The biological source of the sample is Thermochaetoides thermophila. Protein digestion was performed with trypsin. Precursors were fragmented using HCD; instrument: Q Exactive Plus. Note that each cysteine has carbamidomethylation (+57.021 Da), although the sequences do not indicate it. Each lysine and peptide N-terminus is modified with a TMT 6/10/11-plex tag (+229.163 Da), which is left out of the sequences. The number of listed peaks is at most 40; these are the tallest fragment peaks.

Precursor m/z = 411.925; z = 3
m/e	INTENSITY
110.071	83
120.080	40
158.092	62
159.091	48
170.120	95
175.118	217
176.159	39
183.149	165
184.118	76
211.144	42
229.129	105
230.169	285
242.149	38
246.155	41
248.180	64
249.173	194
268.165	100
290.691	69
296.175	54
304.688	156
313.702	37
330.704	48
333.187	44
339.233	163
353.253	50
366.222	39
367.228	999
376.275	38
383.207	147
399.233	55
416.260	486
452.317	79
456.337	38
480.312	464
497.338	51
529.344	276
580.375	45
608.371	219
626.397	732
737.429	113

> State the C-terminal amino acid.
Arginine, symbol R.

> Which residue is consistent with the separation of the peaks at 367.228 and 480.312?
Difference 113.084, in line with leucine or isoleucine (L/I) (residue mass 113.084).

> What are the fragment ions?
y1 +R	175.12
y2 +A	246.16
y4 +GL	416.26
y5 +L	529.34
y6 +P	626.40
y6++	313.70
b1 +H	367.23
b1++	184.12
b2 +L	480.31
b3 +Q	608.37
b3++	304.69
y1-NH3	158.09
y2-NH3	229.13
y4-NH3	399.23
y7-NH3	737.43
b3-NH3++	296.18
a1	339.23
a2	452.32
a3	580.38
int PL-CO	183.15
int PL	211.14
int LQ	242.15
int PLG	268.17
H immonium	110.07
cleaved tag	230.17

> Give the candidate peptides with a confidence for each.
* HLQPLGLAR - near certain

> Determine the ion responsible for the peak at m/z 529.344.
It is y5 at m/z 529.344: the last 5 residues (LGLAR), charge 1+.

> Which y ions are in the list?
y1, y2, y4, y5 and y6.

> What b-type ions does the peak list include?
b1, b2 and b3.

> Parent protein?
Putative very-long-chain protein (CTHT_0040520, G0SA02, Chaetomium thermophilum), residues 764 to 772.